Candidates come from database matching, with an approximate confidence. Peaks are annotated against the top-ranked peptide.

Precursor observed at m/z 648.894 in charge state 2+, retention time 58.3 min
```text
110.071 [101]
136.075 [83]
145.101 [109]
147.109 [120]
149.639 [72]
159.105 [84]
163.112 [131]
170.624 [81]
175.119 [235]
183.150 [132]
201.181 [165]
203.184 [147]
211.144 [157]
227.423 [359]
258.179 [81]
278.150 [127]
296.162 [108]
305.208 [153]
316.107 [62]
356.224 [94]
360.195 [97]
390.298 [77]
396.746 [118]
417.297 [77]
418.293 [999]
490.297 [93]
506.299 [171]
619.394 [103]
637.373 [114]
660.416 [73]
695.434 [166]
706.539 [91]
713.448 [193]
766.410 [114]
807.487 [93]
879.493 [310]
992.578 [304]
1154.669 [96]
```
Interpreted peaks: b1 418.29, y7 879.49, y1 175.12, y5 637.37, y6 766.41, y3-NH3 360.20, y4 490.30, b4 807.49, a1 390.30, b3 660.42
Peptide call: [iTRAQ8plex]-LIEFLTTR (98%)
Theoretical neutral mass: 1295.7756 Da
Intensity explained: 37%
Bond coverage: 5 of 7
Neutral mass: 1295.773 Da
Stretches of unproven order: L5-T7

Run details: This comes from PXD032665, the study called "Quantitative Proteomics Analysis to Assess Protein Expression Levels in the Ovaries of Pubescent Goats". The sample was sourced from Capra hircus. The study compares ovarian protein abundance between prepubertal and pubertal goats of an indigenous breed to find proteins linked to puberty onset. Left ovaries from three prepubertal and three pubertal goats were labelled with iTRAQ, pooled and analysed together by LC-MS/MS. Sample conditions: strain: Anhui white goat; material: ovary; itraq mix: prepubertal and pubertal ovaries. Protein cleavage by trypsin. Acquired on Q Exactive HF.